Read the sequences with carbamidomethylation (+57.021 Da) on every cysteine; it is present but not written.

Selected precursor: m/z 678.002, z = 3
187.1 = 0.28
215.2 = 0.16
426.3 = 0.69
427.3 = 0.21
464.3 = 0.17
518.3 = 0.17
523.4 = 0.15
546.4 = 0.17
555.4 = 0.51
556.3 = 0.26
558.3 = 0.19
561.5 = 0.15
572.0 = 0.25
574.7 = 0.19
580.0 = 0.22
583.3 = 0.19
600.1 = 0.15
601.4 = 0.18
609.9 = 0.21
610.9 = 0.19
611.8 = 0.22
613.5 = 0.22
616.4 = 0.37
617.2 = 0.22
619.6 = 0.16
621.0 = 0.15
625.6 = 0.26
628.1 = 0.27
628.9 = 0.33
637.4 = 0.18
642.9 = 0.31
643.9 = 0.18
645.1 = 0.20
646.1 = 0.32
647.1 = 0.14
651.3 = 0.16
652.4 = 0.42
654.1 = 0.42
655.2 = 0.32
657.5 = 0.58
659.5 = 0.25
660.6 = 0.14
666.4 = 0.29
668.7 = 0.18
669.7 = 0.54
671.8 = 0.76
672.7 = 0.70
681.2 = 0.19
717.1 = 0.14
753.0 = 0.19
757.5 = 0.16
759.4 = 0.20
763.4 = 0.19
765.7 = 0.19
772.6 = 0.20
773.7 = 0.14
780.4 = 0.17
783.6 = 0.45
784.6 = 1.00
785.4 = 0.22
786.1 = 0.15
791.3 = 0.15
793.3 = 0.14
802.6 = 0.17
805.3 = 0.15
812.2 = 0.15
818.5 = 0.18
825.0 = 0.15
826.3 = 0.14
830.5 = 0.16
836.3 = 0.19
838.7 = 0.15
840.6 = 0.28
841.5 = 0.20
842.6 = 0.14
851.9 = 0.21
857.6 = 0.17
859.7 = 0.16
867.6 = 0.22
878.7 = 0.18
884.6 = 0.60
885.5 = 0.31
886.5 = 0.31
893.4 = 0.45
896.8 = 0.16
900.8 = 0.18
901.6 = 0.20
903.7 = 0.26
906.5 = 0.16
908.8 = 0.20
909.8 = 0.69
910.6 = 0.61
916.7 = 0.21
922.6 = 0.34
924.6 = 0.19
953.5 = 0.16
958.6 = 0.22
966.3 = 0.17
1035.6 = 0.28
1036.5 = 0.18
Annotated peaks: 426.3 (y4), 555.4 (y5 +E), 783.6 (y7 +EV), 884.6 (y8 +T), 909.8 (y16²⁺), 966.3 (y17²⁺ +L), 215.2 (b2 +TL), 759.4 (b7), 906.5 (b8 +M(+15.99)), 1035.6 (b9 +E), 518.3 (b9²⁺), 625.6 (b11²⁺ +IT), 637.4 (y11²⁺ or y6-NH3), 427.3 (y4 M+1), 885.5 (y8 M+1), 1036.5 (b9 M+1)
Plausible peptides:
1. TLDTAKEM(+15.99)EITEVEPPGR, probability 99%
Matched intensity: 20%
Bond coverage: 9 of 17
From protein: Bromodomain-containing protein 7 (BRD7, Q9NPI1)
Taxon: Homo sapiens
Measured neutral mass: 2030.984 Da
Residues whose order the peaks leave open: D3-E7, E12-V13, P15-R18

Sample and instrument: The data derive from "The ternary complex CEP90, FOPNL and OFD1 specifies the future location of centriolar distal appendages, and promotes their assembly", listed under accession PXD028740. Sample from Homo sapiens. Sample conditions: strain: HEK293 Flp-In T-REx; material: centrosome-nucleus complexes; extract: streptavidin pull-down (BioID). enzyme=trypsin. Data were collected with CID fragmentation on Orbitrap Fusion. The fragment scans are low resolution (about ±0.5 m/z).